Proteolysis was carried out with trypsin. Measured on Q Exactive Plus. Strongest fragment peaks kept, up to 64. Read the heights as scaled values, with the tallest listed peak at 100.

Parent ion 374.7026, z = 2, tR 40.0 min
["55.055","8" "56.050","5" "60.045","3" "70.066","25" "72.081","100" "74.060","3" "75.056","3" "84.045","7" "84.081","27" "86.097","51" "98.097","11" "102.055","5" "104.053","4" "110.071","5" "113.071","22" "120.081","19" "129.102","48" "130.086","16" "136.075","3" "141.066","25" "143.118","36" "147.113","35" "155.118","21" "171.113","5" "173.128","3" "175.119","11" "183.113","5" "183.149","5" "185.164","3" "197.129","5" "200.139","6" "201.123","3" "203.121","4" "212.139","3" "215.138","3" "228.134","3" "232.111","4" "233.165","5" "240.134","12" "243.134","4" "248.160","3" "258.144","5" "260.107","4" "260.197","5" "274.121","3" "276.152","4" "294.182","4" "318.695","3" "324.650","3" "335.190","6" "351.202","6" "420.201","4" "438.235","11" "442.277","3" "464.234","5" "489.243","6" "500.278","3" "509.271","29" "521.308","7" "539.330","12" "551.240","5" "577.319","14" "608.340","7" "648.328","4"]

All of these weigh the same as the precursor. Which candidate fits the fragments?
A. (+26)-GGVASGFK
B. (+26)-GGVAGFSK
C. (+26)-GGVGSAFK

Chosen: A ((+26)-GGVASGFK).

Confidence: 85%
Identified fragments: 147.113 -> y1; 294.182 -> y2; 351.202 -> y3; 438.235 -> y4; 509.271 -> y5; 608.340 -> y6; 84.045 -> b1; 141.066 -> b2; 240.134 -> b3; 129.102 -> y1-H2O; 130.086 -> y1-NH3; 56.050 -> a1; 113.071 -> a2; 212.139 -> a3; 143.118 -> VA-CO internal; 171.113 -> VA internal; 228.134 -> GVA internal; 258.144 -> VAS internal; 60.045 -> immonium S; 72.081 -> immonium V; 84.081 -> immonium K-NH3; 120.081 -> immonium F